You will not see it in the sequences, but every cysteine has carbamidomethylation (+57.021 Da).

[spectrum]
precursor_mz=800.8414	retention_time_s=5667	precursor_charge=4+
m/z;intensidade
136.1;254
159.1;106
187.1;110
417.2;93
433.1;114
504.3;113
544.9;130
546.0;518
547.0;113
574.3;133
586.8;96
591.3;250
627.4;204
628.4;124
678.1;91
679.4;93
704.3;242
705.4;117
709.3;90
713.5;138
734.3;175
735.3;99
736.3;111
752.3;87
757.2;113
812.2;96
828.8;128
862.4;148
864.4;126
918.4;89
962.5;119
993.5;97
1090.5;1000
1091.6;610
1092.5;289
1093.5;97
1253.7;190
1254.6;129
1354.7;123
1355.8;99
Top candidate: MS(ph)DEEHTFETADAGSSATYPMQCSALRK (prob. 50%); MSDEEHTFET(ph)ADAGSSATYPMQCSALRK (prob. 25%); MSDEEHT(ph)FETADAGSSATYPMQCSALRK (prob. 25%)
These differ only in where the modification sits.
Protein: Eukaryotic translation initiation factor 5A-1 (HYP2, P23301)
Position in protein: 1-28
Organism: Saccharomyces cerevisiae
Precursor neutral mass: 3199.336 Da
Peak annotations, assuming the first: 1090.5 is y9, 1091.6 is y9 iso1, 546.0 is y9^2, 136.1 is immonium Y, 627.4 is y10^2, 1253.7 is y10, 734.3 is y6, 862.4 is y7, 713.5 is y12^2, 574.3 is y5, 544.9 is b9-98^2, 1254.6 is y10 iso1, 828.8 is y15^2, 864.4 is y16^2, 1354.7 is y11, 735.3 is y6 iso1, 1355.8 is y11 iso1, 993.5 is y8, 812.2 is b7-98, 678.1 is y11^2, 752.3 is b14-98^2

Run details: This one is from Saccharomyces cerevisiae. Digested with trypsin. Instrument: Orbitrap Fusion Lumos. Fragment m/z values are accurate only to about 0.5.